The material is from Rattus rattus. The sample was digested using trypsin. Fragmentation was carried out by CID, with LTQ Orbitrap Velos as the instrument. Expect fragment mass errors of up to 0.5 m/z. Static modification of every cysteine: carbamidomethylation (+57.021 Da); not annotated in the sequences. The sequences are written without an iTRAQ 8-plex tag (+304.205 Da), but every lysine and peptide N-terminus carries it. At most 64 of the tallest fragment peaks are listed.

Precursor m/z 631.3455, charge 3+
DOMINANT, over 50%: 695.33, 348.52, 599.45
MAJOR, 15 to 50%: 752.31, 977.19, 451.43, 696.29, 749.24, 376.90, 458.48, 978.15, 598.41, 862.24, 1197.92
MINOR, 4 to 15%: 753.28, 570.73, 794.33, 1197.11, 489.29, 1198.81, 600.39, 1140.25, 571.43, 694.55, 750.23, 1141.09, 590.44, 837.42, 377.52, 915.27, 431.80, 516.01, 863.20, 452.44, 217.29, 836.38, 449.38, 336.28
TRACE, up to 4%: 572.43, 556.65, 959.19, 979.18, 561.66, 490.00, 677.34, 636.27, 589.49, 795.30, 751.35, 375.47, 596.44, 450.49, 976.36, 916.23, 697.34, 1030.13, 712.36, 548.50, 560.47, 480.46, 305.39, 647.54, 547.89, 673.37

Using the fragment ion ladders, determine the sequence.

Neutral precursor mass: 1891.015 Da, from m/z 631.3455 at charge 3+.

y ladder, read from the C-terminal end, beginning with water plus a proton (19.018):
y1 451.43: +432.41 = K(+304.21)
y2 598.41: +146.98 = F
y3 695.33: +96.92 = P
y4 752.31: +56.98 = G
y5 915.27: +162.96 = Y
Interval from the last y ion to the full peptide (MH+): 976.75 = residues left unassigned

b series read N-terminus first; origin at a proton (1.007):
b? 636.27: +635.26 = residues left unassigned
b? 749.24: +112.97 = L/I
b? 862.24: +113.00 = L/I
b? 977.19: +114.95 = D
b? 1140.25: +163.06 = Y

Sequence with mass gaps: <635.26>LLDYGPFK. Any L could be I.

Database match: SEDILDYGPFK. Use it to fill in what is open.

635.26: (itraq8)-SED, 635.307 by calculation
Calculated mass 1891.019 Da; observed 1891.015 Da.

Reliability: 99%
Matched peaks: y(1)+ at 451.43; y(2)+ at 598.41; y(3)+ at 695.33; y(3)++ at 348.52; y(4)+ at 752.31; y(4)++ at 376.90; y(5)+ at 915.27; y(5)++ at 458.48; b(3)+ at 636.27; b(4)+ at 749.24; b(5)+ at 862.24; b(5)++ at 431.80; b(6)+ at 977.19; b(6)++ at 489.29; b(7)+ at 1140.25; b(7)++ at 570.73; b(8)++ at 599.45; y(1)+ M+1 at 452.44; y(3)+ M+1 at 696.29; b(4)+ M+1 at 750.23; y(4)+ M+1 at 753.28; b(5)+ M+1 at 863.20; y(5)+ M+1 at 916.23; b(6)+ M+1 at 978.15; b(7)+ M+1 at 1141.09